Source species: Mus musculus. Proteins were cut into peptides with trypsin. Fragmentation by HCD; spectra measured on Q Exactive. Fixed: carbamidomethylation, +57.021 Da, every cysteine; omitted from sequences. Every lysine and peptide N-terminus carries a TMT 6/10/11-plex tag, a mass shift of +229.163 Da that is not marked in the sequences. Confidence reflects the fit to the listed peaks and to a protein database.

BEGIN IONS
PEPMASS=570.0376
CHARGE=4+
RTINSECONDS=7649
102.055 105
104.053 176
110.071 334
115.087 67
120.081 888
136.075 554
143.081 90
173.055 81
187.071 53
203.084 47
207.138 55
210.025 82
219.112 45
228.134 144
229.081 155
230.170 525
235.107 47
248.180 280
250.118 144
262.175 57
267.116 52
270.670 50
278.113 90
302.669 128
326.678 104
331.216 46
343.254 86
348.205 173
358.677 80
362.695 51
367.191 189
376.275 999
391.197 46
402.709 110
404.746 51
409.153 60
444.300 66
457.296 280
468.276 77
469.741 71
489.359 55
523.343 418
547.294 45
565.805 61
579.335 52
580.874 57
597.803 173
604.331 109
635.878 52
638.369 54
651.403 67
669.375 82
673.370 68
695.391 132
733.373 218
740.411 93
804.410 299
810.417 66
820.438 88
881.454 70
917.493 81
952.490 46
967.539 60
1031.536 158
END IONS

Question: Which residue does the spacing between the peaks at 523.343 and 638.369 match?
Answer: Gap 115.026: aspartate (D), residue mass 115.027.

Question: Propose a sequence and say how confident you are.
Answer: LNM[Oxidation]EAINYMAADGDFK
Certainty: 99%

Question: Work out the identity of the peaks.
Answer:
376.28: y1
120.08: immonium F
136.08: immonium Y
230.17: intact tag
523.34: y2
804.41: b5
457.30: b2
733.37: b4
104.05: immonium M
1031.54: b7
250.12: int(NY-CO)
228.13: int(IN)
695.39: y4
604.33: b3
102.06: immonium E
740.41: b5-CH4SO
143.08: int(AA)
278.11: int(NY)
343.25: b1
669.38: b4-CH4SO
917.49: b6
173.06: int(DG)
881.45: y6
115.09: int(AA-CO)
810.42: y5
967.54: b7-CH4SO
409.15: int(NYM)
262.18: y2²⁺
638.37: y3
187.07: int(AD)
203.08: int(MA)
391.20: int(INY)
952.49: y7

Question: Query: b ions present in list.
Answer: b1, b2, b3, b4, b5, b6 and b7.

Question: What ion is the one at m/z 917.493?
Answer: Identity of m/z 917.493: b6 - the first 6 residues (LNMEAI), charge 1+.

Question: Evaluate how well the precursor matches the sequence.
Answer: The m/z should be 570.0378 in theory, so the error is -0.4 ppm.

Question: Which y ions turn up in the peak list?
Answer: y1, y2, y3, y4, y5, y6 and y7.